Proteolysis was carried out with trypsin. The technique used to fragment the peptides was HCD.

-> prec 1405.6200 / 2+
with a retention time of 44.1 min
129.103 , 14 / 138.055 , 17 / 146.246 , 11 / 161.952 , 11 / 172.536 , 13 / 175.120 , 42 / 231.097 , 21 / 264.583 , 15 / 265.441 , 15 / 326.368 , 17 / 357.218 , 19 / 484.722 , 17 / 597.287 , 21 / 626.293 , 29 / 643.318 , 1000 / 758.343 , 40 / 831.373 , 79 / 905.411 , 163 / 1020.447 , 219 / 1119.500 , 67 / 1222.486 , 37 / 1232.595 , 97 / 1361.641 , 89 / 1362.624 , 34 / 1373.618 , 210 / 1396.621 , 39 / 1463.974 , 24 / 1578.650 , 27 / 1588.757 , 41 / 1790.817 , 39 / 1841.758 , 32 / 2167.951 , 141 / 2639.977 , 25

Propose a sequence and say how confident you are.
KEVEETDEM[Oxidation]DQVELVDFDPNQER (confident)

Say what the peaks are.
| m/z | ion |
|---|---|
| 175.120 | y1 |
| 231.097 | int ET |
| 357.218 | b3 |
| 597.287 | b5-18 |
| 626.293 | y5-17 |
| 643.318 | y5 |
| 758.343 | y6 |
| 831.373 | b7 |
| 905.411 | y7 |
| 1020.447 | y8 |
| 1119.500 | y9 |
| 1222.486 | b10 |
| 1232.595 | y10 |
| 1361.641 | y11 |
| 1373.618 | precursor-64^2 |
| 1396.621 | precursor-18^2 |
| 1578.650 | b13 |
| 1588.757 | y13 |
| 1790.817 | b15 |
| 2167.951 | b18 |